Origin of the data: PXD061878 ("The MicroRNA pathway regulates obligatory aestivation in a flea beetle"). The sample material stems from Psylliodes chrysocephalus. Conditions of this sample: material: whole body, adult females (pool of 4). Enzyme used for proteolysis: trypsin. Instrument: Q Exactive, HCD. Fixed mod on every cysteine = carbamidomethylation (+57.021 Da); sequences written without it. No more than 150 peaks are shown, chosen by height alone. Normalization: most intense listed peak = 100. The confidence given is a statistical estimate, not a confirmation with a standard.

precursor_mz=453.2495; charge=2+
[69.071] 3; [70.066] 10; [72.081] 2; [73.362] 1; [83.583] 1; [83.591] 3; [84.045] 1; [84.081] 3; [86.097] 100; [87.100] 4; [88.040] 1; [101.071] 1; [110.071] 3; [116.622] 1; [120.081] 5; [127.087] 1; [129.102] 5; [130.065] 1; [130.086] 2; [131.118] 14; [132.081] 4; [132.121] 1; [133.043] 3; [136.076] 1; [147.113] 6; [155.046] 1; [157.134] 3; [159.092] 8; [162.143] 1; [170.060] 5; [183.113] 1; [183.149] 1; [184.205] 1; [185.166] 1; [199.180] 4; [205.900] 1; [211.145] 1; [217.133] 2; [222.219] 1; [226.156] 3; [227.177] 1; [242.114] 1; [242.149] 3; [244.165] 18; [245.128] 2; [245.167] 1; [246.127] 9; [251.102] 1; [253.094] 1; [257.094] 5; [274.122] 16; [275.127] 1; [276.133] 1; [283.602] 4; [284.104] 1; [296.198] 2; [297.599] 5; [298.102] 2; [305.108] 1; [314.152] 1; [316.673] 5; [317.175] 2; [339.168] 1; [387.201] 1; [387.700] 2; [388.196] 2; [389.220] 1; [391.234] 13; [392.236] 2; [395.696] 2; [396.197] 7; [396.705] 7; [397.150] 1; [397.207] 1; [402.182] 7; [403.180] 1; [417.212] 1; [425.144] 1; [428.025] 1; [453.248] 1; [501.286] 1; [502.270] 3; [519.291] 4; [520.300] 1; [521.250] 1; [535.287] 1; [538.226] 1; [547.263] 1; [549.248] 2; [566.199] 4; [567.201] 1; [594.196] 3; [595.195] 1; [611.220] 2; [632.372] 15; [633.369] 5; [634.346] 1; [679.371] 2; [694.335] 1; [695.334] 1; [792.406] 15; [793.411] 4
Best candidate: ICIQFPK, probability 99%
Formula: C42H68N10O10S; Monoisotopic mass: 904.4841 Da; Precursor mass error: +0.4 ppm; Share of listed intensity explained: 67%; Protein: Carboxylic ester hydrolase (PSYICH_LOCUS5101, A0A9P0GAY5); Position in protein: 90-96; Order not fixed by the main ion series: none
Fragment annotation:
86.10	Imm-L/I
244.17	y2
274.12	b2
632.37	y5
792.41	y6
391.23	y3
70.07	Imm-P
246.13	a2
402.18	internal-CIQ
396.71	y6++
147.11	y1
129.10	y1-H2O
120.08	Imm-F
87.10	Imm-L/I M+1
793.41	y6 M+1
519.29	y4
84.08	Imm-K-NH3
242.15	internal-IQ
226.16	y2-H2O
133.04	Imm-C(cam)
502.27	y4-NH3
217.13	internal-FP-CO
245.13	internal-FP
392.24	y3 M+1
130.09	y1-NH3
388.20	y6-NH3++
549.25	internal-CIQF
389.22	internal-IQF
275.13	b2 M+1
397.21	y6++ M+1
453.25	precursor++
276.13	internal-QF
245.17	y2 M+1
101.07	Imm-Q
84.05	Imm-Q-NH3